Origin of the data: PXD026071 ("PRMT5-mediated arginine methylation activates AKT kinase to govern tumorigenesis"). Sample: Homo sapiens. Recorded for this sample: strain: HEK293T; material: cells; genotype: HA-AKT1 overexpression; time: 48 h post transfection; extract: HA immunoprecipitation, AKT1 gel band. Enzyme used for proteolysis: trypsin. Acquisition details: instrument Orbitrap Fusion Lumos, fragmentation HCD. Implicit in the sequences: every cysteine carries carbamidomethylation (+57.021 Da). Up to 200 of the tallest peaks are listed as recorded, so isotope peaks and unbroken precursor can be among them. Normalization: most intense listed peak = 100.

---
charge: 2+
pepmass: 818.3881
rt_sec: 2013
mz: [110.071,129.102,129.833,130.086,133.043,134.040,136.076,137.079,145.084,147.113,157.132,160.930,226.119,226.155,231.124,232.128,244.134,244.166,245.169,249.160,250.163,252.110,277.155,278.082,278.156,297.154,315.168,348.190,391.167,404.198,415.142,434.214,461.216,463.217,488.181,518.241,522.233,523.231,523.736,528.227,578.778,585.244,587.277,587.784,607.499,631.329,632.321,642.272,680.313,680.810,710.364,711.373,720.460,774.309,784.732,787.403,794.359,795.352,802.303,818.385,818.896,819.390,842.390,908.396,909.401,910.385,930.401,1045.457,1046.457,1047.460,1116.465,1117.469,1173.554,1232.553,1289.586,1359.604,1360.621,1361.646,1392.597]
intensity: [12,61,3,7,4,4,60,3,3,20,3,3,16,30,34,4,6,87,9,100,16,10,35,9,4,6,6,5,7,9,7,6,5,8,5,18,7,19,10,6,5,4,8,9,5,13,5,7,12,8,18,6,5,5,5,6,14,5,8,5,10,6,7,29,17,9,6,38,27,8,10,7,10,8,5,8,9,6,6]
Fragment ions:
  147.113 y1 +K
  244.166 y2 +P
  404.198 y3 +C
  461.216 y4 +G
  518.241 y5 +G
  631.329 y6 +L
  794.359 y7 +M[Dioxidation]
  908.396 y8 +N
  1045.457 y9 +H
  523.231 y9^2
  1173.554 y10 +K
  587.277 y10^2
  1359.604 y12 +AD
  680.313 y12^2
  277.155 b2 +YI
  348.190 b3 +A
  463.217 b4 +D
  1232.553 b11
  1392.597 b12 +C
  129.102 y1-H2O
  130.086 y1-NH3
  226.155 y2-H2O
  710.364 b6-H2O
  249.160 a2
  818.385 p^2
  252.110 int HN
  278.082 int NM[Dioxidation]
  315.168 int ADK
  391.167 int NM[Dioxidation]L
  415.142 int HNM[Dioxidation]
  528.227 int HNM[Dioxidation]L
  110.071 imm. H
  133.043 imm. C(cam)
  136.076 imm. Y
  137.079 imm. Y isotope
  245.169 y2 isotope
  250.163 a2 isotope
  278.156 b2 isotope
  523.736 y9^2 isotope
  680.810 y12^2 isotope
  711.373 b6-H2O isotope
  909.401 y8 isotope
  1046.457 y9 isotope
  1047.460 y9 2nd isotope
First choice: YIADKHNM[Dioxidation]LGGCPK
Confidence: very likely
Other contenders: none
Chemical formula: C69H110N20O22S2 | Calculated monoisotopic mass: 1634.7545 Da | Mass error: +4.4 ppm | Share of listed intensity explained: 77% | Cleavages seen: 12 of 13 | Precursor neutral mass: 1634.762 Da